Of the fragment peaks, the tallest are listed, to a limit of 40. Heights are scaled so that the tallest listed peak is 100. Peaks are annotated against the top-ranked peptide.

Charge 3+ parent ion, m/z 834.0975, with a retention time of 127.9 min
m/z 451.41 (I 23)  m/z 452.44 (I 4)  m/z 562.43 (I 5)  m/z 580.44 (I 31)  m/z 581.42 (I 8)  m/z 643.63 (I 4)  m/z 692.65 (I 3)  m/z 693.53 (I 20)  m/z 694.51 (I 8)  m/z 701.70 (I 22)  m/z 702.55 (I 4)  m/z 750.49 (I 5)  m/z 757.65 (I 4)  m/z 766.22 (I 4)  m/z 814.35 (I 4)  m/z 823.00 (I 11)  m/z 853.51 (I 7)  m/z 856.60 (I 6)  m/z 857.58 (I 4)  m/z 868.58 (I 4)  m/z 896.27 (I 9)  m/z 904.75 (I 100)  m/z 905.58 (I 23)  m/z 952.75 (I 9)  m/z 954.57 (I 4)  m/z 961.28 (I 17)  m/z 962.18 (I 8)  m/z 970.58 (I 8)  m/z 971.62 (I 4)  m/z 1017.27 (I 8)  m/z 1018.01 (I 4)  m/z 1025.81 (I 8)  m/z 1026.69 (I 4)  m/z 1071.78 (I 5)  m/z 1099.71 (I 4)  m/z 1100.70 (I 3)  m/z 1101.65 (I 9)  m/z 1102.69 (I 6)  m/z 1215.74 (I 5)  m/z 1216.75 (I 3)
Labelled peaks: b12++ = 904.75, y2 = 580.44, y1 = 451.41, b9++ = 701.70, y3 = 693.53, b13++ = 961.28, b11++ = 823.00, b7 = 1101.65, y5 = 970.58, y3 13C = 694.51, y2 13C = 581.42, b5 = 853.51, b7 13C = 1102.69, y4 = 856.60, y2-H2O = 562.43, b8 = 1215.74, y6 = 1099.71, y7++ = 643.63, y1 13C = 452.44, b6 = 954.57, y5 13C = 971.62, y4 13C = 857.58, y6 13C = 1100.70, b8 13C = 1216.75
Leading candidate: (+304.21)-GYEAQTFNWENYLEK(+304.21) - 0.99
Elemental formula: C103[13C]14H168N22[15N]4O34; Theoretical neutral mass: 2499.2567 Da; Mass error: +5.6 ppm; Intensity explained: 75%; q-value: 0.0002; Protein match: Lethal(3)malignant brain tumor-like protein 2 (L3MBTL2, Q969R5); Residues: 502-516

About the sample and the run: Derived from Homo sapiens. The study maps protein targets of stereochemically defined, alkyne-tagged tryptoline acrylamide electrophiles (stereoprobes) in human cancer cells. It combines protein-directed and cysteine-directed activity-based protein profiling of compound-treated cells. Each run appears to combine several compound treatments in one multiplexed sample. Cleavage enzyme: trypsin. Fragmented by CID. Fragment masses are of low resolution, good to about 0.5 m/z.